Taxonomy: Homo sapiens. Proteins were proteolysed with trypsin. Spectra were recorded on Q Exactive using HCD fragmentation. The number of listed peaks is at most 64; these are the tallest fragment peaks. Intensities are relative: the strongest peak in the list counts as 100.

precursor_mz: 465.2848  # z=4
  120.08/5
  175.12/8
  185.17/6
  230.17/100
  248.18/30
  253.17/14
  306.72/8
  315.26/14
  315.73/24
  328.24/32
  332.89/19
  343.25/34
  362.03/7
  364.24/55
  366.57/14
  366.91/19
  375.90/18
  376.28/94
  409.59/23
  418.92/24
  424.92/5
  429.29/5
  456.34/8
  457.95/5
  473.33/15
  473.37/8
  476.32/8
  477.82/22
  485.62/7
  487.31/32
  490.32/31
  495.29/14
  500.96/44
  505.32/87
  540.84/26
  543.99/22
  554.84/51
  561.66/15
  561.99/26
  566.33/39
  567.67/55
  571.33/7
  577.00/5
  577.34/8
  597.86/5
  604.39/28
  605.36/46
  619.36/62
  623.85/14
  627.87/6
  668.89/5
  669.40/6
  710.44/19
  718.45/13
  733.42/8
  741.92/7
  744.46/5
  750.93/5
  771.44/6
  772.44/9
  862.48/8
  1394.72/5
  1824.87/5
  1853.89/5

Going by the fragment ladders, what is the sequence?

Given a precursor m/z of 465.2848 and a charge of 4+, the neutral mass equals 1857.110 Da.

y ions, from the C-terminus, starting at water plus a proton (19.018):
y1 376.28: +357.26 = K(+229.16)
y2 505.32: +129.04 = E
y3 604.39: +99.07 = V
y5 862.48: +258.09 = perhaps E + E
Last y ion to whole peptide (MH+): 995.64 = an unresolved gap

b ladder, starting at 1.007 for a proton, read from the N-terminus:
b1 343.25: +342.24 = L/I with the terminal +229.16
b2 456.34: +113.09 = L/I

From b 456.34, y 862.48 and the neutral mass: 540.30 = an unresolved gap

Together the steps give [TMT6plex]-LL[gap 540.30][gap 258.09]VEK[TMT6plex], with each open stretch written as its mass. Read L as L or I.

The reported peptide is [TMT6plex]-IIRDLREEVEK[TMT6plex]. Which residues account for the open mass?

RDLR accounts for the 540.30 gap (calc. 540.313).
EE accounts for the 258.09 gap (calc. 258.085).
Calculated mass 1857.109 Da; observed 1857.110 Da.

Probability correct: 0.99
Ion assignments: 230.17 [tag ion]; 253.17 [y2(2+)]; 306.72 [b3(2+)]; 315.26 [a1]; 332.89 [b6(3+)]; 343.25 [b1]; 364.24 [b4(2+)]; 375.90 [b7(3+)]; 376.28 [y1]; 418.92 [b8(3+)]; 456.34 [b2]; 487.31 [y2-H2O]; 490.32 [b6-NH3(2+)]; 505.32 [y2]; 554.84 [b7-NH3(2+)]; 566.33 [y7(2+)]; 604.39 [y3]; 619.36 [b8-NH3(2+)]; 623.85 [y8(2+)]; 627.87 [b8(2+)]; 668.89 [b9-NH3(2+)]; 669.40 [b9-NH3(2+) isotope]; 710.44 [b4-NH3]; 741.92 [b10(2+)]; 862.48 [y5]